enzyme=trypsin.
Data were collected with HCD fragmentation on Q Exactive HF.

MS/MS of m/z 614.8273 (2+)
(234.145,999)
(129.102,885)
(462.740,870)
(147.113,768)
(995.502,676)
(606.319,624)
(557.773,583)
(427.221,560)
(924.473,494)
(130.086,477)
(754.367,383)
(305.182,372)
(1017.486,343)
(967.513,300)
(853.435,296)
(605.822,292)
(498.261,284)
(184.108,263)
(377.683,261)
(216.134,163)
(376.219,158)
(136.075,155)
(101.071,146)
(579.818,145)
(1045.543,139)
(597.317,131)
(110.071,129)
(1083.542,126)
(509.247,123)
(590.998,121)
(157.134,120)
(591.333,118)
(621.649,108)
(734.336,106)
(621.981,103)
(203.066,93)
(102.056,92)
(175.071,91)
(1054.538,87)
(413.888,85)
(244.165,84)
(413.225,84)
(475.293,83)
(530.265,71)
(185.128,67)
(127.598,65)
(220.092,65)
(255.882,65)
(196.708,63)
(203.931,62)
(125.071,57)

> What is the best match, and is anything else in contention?
HRISMEVAASK
Estimated probability: 99%
Other possibilities: -

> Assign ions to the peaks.
mz,ion
147.113,y1 +K
234.145,y2 +S
305.182,y3 +A
376.219,y4 +A
475.293,y5 +V
754.367,b6
377.683,b6++
853.435,b7 +V
427.221,b7++
924.473,b8 +A
462.740,b8++
995.502,b9 +A
498.261,b9++
129.102,y1-H2O
130.086,y1-NH3
216.134,y2-H2O
967.513,a9
605.822,prec-H2O++
606.319,prec-NH3++
102.056,immonium E
110.071,immonium H

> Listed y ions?
y1, y2, y3, y4 and y5.